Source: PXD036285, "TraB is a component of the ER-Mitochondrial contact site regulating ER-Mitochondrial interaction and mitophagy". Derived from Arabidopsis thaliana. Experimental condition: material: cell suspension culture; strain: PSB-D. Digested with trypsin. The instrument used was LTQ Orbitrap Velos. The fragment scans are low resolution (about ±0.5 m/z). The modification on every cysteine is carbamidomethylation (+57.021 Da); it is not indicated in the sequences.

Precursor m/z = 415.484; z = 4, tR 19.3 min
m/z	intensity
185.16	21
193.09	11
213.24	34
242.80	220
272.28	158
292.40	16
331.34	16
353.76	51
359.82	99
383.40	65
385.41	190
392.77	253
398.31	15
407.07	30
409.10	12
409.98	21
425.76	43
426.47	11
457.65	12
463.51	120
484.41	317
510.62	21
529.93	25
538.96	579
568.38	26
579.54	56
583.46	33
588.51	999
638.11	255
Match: KYCVRPNTGVVLPR (0.99)
Elemental formula: C73H123N23O19S
Intensity explained: 90%
Measured neutral mass: 1657.907 Da
Order not shown by the fragments: K1-T8, P13-R14
Fragment annotation:
272.28  y2
385.41  y3
484.41  y4
242.80  y4²⁺
583.46  y5
510.62  b8²⁺
538.96  b9²⁺
359.82  b9³⁺
588.51  b10²⁺
392.77  b10³⁺
638.11  b11²⁺
463.51  b12³⁺
529.93  b9-H2O²⁺
579.54  b10-H2O²⁺